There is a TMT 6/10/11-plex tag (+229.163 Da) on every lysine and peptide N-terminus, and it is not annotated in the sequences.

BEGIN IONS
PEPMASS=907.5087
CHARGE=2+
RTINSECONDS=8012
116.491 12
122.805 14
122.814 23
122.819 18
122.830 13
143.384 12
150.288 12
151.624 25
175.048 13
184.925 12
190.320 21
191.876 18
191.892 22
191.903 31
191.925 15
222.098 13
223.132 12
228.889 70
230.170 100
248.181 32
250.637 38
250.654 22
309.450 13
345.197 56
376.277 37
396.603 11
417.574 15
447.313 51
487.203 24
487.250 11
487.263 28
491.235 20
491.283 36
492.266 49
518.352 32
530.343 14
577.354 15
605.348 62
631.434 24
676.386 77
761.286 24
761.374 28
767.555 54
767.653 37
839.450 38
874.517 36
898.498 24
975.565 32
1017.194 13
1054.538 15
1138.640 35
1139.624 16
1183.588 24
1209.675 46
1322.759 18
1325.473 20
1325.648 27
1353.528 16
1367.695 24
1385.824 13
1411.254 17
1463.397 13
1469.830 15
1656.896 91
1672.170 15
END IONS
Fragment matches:
230.170  whole tag
345.197  b1
376.277  y1
447.313  y2
492.266  b2
518.352  y3
577.354  a3
605.348  b3
631.434  y4
676.386  b4
839.450  b5
874.517  y6
898.498  parent-H2O²⁺
975.565  y7
1054.538  b7
1138.640  y8
1183.588  b8
1209.675  y9
1322.759  y10
1367.695  b10
1469.830  y11
Call: DFLAYTNELAAK (secure)
PTMs: only the fixed ones | Calculated mass: 1813.0027 Da | Mass error: +0.1 ppm | Backbone bonds with an ion: 11 of 11 | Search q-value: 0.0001 | Stretches of unproven order: none

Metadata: Organism(s): Lacticaseibacillus rhamnosus. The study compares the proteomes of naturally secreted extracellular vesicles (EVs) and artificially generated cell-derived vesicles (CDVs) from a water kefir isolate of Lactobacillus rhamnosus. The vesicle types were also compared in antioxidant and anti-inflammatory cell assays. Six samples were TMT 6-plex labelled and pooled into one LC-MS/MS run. The sample: strain: BS-Pro-8 (KCTC 15876BP); material: bacterial vesicles (extracellular vesicles and cell-derived vesicles, pooled); method: TMT 6-plex, nano-LC C18, Orbitrap Exploris 480; tmt channels: extracellular vesicles and cell-derived vesicles. Enzyme used for proteolysis: trypsin. Fragmentation technique: HCD.